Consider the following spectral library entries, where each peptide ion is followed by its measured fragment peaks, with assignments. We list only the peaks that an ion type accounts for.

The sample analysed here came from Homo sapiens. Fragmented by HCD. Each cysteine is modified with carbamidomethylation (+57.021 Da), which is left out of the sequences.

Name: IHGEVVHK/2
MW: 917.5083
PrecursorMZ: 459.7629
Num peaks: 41
110.072 86 Imm-H
129.103 37 y(1)-H2O
130.087 18 y(1)-NH3
147.114 21 y(1)
187.072 2 int(GE)
195.089 10 int(HG)
209.142 1 int(VH-CO)
223.157 24 a(2)
237.137 11 int(VH)
251.152 100 b(2)
266.163 45 y(2)-H2O
284.173 32 y(2)
286.142 11 int(GEV)
290.162 1 b(3)-H2O
306.122 6 int(HGE-H2O)
308.173 6 b(3)
324.132 9 int(HGE)
336.206 1 int(VVH)
365.231 4 y(3)-H2O
383.242 7 y(3)
385.209 5 int(GEVV)
386.712 1 b(7)(2+)
394.217 23 y(7)-H2O(2+)
403.222 31 y(7)(2+)
423.201 15 int(HGEV)
437.214 5 b(4)
450.757 1 precursor-H2O(2+)
465.246 1 int(EVVH)
482.312 12 y(4)
508.292 3 a(5)
536.287 10 b(5)
593.346 3 y(5)-H2O
607.357 4 a(6)
611.355 3 y(5)
617.342 3 b(6)-H2O
635.355 16 b(6)
650.367 20 y(6)-H2O
668.377 77 y(6)
744.419 3 a(7)
772.415 4 b(7)
805.436 4 y(7)
Match confidence: 99%

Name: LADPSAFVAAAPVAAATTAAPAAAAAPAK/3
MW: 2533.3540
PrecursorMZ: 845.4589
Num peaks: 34
120.081 31 Imm-F
129.102 47 y(1)-H2O
130.086 8 y(1)-NH3
147.113 22 y(1)
157.133 13 a(2)
185.128 8 b(2)
201.123 39 y(2)-NH3
240.134 10 int(AAP)
256.127 11 int(PSA)
268.165 35 int(APV)
300.154 18 b(3)
311.171 11 int(AAAP)
315.202 40 y(3)
339.203 9 int(AAPV)
382.208 11 int(PAAAA)
386.239 14 y(4)
397.207 12 b(4)
403.196 11 int(PSAF)
410.241 16 int(PVAAA)
453.243 22 int(PAAAAA)
484.244 5 b(5)
502.267 14 int(PSAFV)
555.276 21 b(6)
599.348 16 y(7)
702.345 24 b(7)
751.914 9 y(18)-H2O(2+)
767.440 100 y(9)
801.416 32 b(8)
838.478 58 y(10)
872.445 11 b(9)
909.515 46 y(11)
943.480 14 b(10)
1014.522 37 b(11)
1306.709 6 y(16)-H2O
Match confidence: 99%

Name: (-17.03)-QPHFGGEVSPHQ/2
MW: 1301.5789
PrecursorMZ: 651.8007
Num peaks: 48
110.072 78 Imm-H
120.082 9 Imm-F
130.051 13 y(1)-NH3
147.077 16 y(1)
181.099 6 a(2)
191.083 61 b(2)-H2O
207.125 28 int(PH-CO)
209.094 5 b(2)
235.120 100 int(PH)
266.127 11 y(2)-H2O
267.109 2 y(2)-NH3
284.137 55 y(2)
304.143 9 int(SPH-H2O)
318.159 8 a(3)
322.153 3 int(SPH)
328.143 6 b(3)-H2O
346.153 92 b(3)
363.181 12 y(3)-H2O
364.165 7 y(3)-NH3
381.190 61 y(3)
421.224 3 int(VSPH)
450.213 2 y(4)-H2O
461.708 3 b(9)(2+)
465.228 61 a(4)
468.225 6 y(4)
493.223 31 b(4)
547.755 2 y(10)(2+)
550.245 26 b(5)
567.292 6 y(5)
607.267 26 b(6)
678.322 2 y(6)-H2O
708.315 13 a(7)
718.299 5 b(7)-H2O
736.310 67 b(7)
753.361 7 y(7)
792.363 3 y(8)-H2O
807.387 6 a(8)
810.378 22 y(8)
817.359 2 b(8)-H2O
835.375 21 b(8)
904.400 50 b(9)-H2O
922.411 24 b(9)
939.433 2 y(9)-H2O
940.427 2 y(9)-NH3
957.450 10 y(9)
1001.456 5 b(10)-H2O
1019.462 3 b(10)
1156.527 2 b(11)
Match confidence: 99%

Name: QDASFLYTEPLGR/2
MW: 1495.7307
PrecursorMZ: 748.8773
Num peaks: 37
112.088 1 Imm-R-NH3
120.082 40 Imm-F
131.082 3 int(AS-CO)
136.076 3 Imm-Y
141.067 10 int(AS-H2O)
158.093 4 y(1)-NH3
159.078 1 int(AS)
171.114 2 int(LG)
175.120 16 y(1)
183.150 5 int(PL-CO)
187.072 1 int(DA)
207.114 5 int(SF-CO)
211.146 4 int(PL)
215.115 1 y(2)-NH3
217.099 5 int(SF-H2O)
227.068 3 b(2)-NH3
232.141 8 y(2)
235.109 4 int(SF)
268.167 1 int(PLG)
298.105 13 b(3)-NH3
345.224 1 y(3)
348.196 1 int(SFL)
385.138 23 b(4)-NH3
424.270 4 y(4)-H2O
425.252 7 y(4)-NH3
442.280 100 y(4)
532.207 23 b(5)-NH3
553.311 5 y(5)-H2O
554.302 1 y(5)-NH3
571.323 20 y(5)
645.292 9 b(6)-NH3
672.372 67 y(6)
817.428 9 y(7)-H2O
835.436 85 y(7)
930.508 3 y(8)-H2O
948.521 31 y(8)
1095.595 3 y(9)
Match confidence: 99%

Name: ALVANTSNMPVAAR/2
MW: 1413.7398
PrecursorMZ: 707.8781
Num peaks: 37
104.054 3 Imm-M
143.118 11 int(VA-CO)
157.134 70 a(2)
158.092 4 y(1)-NH3
171.113 13 int(VA)
175.119 28 y(1)
185.129 100 b(2)
185.166 5 int(LV-CO)
186.089 4 int(AN)
197.130 3 int(PV)
213.160 4 int(LV)
216.099 10 int(NT)
242.150 3 int(VAA)
246.157 8 y(2)
284.197 47 b(3)
285.159 9 int(VAN)
287.137 4 int(ANT)
317.195 9 y(3)
339.204 38 int(PVAA)
355.238 3 b(4)
416.263 2 y(4)
496.285 4 y(5)-NH3
513.316 46 y(5)
552.316 63 b(6)-H2O
557.776 3 y(11)-NH3(2+)
644.354 23 y(6)
758.398 24 y(7)
845.433 52 y(8)
946.477 36 y(9)
1042.507 9 y(10)-H2O
1043.498 16 y(10)-NH3
1060.526 60 y(10)
1113.545 3 y(11)-H2O
1114.534 14 y(11)-NH3
1131.562 68 y(11)
1213.605 4 y(12)-NH3
1230.622 12 y(12)
Match confidence: 99%